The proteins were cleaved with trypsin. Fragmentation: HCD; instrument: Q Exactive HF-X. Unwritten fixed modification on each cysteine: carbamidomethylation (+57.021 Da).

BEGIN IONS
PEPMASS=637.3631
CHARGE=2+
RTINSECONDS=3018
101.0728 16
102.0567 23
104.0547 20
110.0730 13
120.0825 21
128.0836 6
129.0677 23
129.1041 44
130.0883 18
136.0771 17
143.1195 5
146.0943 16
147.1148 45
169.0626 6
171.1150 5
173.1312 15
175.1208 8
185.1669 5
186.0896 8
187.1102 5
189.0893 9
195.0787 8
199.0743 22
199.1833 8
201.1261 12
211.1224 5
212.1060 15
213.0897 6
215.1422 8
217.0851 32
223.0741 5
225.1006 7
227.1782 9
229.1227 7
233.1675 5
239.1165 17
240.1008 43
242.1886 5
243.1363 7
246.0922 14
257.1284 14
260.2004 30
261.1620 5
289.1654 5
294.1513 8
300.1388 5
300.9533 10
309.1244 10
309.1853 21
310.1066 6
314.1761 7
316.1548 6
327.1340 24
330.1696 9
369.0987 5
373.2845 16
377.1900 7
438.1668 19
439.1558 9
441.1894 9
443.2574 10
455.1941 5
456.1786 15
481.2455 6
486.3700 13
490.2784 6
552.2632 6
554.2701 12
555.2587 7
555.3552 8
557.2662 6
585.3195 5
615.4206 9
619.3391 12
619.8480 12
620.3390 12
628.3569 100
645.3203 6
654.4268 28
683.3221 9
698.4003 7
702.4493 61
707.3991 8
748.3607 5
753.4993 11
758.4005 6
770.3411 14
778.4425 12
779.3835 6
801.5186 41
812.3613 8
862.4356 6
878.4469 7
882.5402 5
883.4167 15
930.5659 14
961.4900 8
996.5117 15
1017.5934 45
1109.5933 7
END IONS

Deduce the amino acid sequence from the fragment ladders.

The precursor ion at m/z 637.3631 carries charge 2+, so its neutral mass is 1272.712 Da.

y ions, from the C-terminus, starting at water plus a proton (19.018):
y1 147.1148: +128.0970 = K
y2 260.2004: +113.0856 = L/I
y3 373.2845: +113.0841 = L/I
y4 486.3700: +113.0855 = L/I
y5 615.4206: +129.0506 = E
y6 702.4493: +87.0287 = S
y7 801.5186: +99.0693 = V
y8 930.5659: +129.0473 = E
y9 1017.5934: +87.0275 = S
Step from the final y ion to the whole peptide (MH+): 256.13 = a mass that would fit Q + Q

Result: (256.13 Da)SEVSELLLK, incomplete where a mass is shown. L is written for L/I.

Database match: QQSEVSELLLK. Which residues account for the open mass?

QQ accounts for the 256.13 gap (calc. 256.117).
Calculated mass 1272.693 Da; observed 1272.712 Da.

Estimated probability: 99%
Annotation: a1 = 101.0728, immonium E = 102.0567, y1-H2O = 129.1041, y1-NH3 = 130.0883, y1 = 147.1148, internal VS = 187.1102, internal SE-CO = 189.0893, internal SE-H2O = 199.0743, internal LL-CO = 199.1833, internal EV-CO = 201.1261, internal EL-CO = 215.1422, internal SE = 217.0851, internal LL = 227.1782, internal EV = 229.1227, b2-H2O = 239.1165, b2-NH3 = 240.1008, y2-H2O = 242.1886, internal EL = 243.1363, b2 = 257.1284, y2 = 260.2004, internal SEV = 316.1548, b3-NH3 = 327.1340, internal SEL = 330.1696, y3 = 373.2845, internal SELL = 443.2574, b4-H2O = 455.1941, b4-NH3 = 456.1786, y4 = 486.3700, b5-H2O = 554.2701, y5 = 615.4206, p-H2O++ = 628.3569, y6 = 702.4493, b7-H2O = 770.3411, y7 = 801.5186, y8 = 930.5659, b9-H2O = 996.5117, y9 = 1017.5934, b10-H2O = 1109.5933